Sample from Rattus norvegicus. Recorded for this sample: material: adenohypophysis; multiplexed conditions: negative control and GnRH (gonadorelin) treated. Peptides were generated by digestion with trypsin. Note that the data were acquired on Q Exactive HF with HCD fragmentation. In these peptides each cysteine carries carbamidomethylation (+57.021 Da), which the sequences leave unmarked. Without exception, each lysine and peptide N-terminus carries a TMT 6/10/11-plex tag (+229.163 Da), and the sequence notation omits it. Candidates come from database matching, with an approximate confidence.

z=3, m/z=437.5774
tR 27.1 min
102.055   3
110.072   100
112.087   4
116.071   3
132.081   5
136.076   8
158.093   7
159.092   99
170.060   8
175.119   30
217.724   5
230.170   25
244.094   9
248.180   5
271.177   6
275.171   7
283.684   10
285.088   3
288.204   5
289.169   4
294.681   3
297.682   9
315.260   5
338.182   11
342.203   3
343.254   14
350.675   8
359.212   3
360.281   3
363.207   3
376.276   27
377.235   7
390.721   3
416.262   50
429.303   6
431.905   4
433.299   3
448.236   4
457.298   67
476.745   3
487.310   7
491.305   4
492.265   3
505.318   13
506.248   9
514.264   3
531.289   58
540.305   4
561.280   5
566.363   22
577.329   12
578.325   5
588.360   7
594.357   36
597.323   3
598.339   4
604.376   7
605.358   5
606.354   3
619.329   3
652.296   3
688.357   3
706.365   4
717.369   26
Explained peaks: {"y1": 175.12, "y2": 288.20, "y4": 416.26, "y5": 531.29, "y6": 717.37, "b1": 343.25, "b2": 457.30, "b3": 594.36, "b3^2": 297.68, "b4^2": 390.72, "b5^2": 448.24, "b6^2": 476.75, "y1-17": 158.09, "y2-17": 271.18, "y5-17": 514.26, "y6-17^2": 350.68, "b3-17": 577.33, "b3-17^2": 289.17, "a1": 315.26, "a2": 429.30, "a3": 566.36, "prec-17^3": 431.91, "internal DGA": 244.09, "imm(H)": 110.07, "imm(R-17)": 112.09, "imm(W)": 159.09, "tag ion": 230.17}
Likeliest peptide: INHWDGAIR (secure)
Calculated monoisotopic mass: 1309.7094 Da
Error: +0.7 ppm
Intensity explained: 75%
Cleavages seen: 8 of 8
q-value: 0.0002
Stretches of unproven order: none